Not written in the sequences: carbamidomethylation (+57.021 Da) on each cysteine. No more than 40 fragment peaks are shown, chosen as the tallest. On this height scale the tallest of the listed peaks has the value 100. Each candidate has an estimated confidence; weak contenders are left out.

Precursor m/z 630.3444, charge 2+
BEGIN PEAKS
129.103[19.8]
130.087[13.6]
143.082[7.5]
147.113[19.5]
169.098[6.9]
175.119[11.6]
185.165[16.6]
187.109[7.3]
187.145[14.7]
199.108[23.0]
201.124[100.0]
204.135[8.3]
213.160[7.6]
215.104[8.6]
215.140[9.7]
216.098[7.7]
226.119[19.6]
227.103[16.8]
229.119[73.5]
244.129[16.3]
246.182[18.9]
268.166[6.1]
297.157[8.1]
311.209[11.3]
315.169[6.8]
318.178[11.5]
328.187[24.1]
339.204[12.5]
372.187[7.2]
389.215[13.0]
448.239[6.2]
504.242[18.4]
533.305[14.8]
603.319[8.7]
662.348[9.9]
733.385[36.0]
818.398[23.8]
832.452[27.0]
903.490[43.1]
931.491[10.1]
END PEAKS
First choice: AATIAVAETAVSR (highly likely)
Modified residues: none
Formula: C53H94N16O19
Intensity explained: 27%
Protein: Sidoreflexin (NCU00227, Q7RZY4)
Residues: 243-255
Residues whose order the peaks leave open: T9-S12
Marked peaks:
  175.119 y1
  533.305 y5
  662.348 y6
  733.385 y7
  832.452 y8
  903.490 y9
  143.082 b2
  244.129 b3
  226.119 b3-H2O
  339.204 b4-H2O

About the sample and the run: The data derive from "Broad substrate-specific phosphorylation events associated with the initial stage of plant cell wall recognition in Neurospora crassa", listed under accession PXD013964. The sample was sourced from Neurospora crassa. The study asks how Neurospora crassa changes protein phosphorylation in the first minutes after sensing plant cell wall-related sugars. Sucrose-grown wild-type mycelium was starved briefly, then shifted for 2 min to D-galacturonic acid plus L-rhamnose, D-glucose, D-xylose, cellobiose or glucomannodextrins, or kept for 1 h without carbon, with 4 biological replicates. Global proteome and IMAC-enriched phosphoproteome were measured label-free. Recorded for this sample: strain: FGSC 2489; genotype: wild type; medium: Vogel's salts, pre-grown on 2% sucrose; treatment: cellobiose; dose: 0.5%; time: 2 minute. Digestion was done with trypsin. The instrument used was Q Exactive.